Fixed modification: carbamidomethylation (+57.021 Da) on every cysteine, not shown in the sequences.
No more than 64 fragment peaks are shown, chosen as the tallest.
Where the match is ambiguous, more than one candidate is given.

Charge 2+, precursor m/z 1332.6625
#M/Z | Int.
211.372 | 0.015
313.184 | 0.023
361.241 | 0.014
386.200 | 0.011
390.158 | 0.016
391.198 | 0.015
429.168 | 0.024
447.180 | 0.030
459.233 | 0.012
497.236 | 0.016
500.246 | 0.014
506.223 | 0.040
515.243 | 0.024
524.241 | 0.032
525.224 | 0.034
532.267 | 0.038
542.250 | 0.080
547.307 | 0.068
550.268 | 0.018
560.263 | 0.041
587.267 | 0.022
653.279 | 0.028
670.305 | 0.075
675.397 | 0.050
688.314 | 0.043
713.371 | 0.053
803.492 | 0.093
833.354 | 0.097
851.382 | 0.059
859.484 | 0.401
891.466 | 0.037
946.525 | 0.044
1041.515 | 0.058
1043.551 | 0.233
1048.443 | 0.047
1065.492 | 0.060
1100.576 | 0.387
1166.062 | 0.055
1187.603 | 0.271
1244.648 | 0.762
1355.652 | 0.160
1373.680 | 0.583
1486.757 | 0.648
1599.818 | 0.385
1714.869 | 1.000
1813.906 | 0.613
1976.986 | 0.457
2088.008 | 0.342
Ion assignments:
* 361.241 = y3+ +TIK
* 547.307 = y5+ +GE
* 675.397 = y6+ +K
* 859.484 = y8+ +PS
* 946.525 = y9+ +S
* 1043.551 = y10+ +P
* 1100.576 = y11+ +G
* 1187.603 = y12+ +S
* 1244.648 = y13+ +G
* 1373.680 = y14+ +E
* 1486.757 = y15+ +L
* 1599.818 = y16+ +I
* 1714.869 = y17+ +D
* 1813.906 = y18+ +V
* 1976.986 = y19+ +Y
* 390.158 = b4+
* 447.180 = b5+ +G
* 560.263 = b6+ +I
* 688.314 = b7+ +Q
* 851.382 = b8+ +Y
* 1065.492 = b10+ +VD
* 1355.652 = y14-H2O+
* 2088.008 = y20-NH3+
* 429.168 = b5-H2O+
* 542.250 = b6-H2O+
* 670.305 = b7-H2O+
* 1048.443 = b10-NH3+
* 532.267 = a6+
* 313.184 = internal PSK
* 386.200 = internal SGIQ
* 506.223 = internal QYVD
Best candidate: TSNSGIQYVDILEGSGPSPSKGETIK 99%
Mods: none; Elemental formula: C114H186N30O43; Share of listed intensity explained: 92%; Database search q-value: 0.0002; Protein match: peptidylprolyl isomerase (PPAR00522_LOCUS13563, A0A7S0YIP7); Neutral mass: 2663.310 Da; Residues the ladder does not order: T1-S4, P19-S20, G22-E23, T24-K26

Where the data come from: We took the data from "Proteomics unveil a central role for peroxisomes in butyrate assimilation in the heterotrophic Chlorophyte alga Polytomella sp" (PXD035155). Sample organism: Polytomella sp. SAG 198.80. Recorded for this sample: strain: SAG 198.80; material: cells; medium: HAP medium with acetate (1 gC/L); time: exponential growth phase. Cleavage enzyme: trypsin. The data come from Q Exactive HF.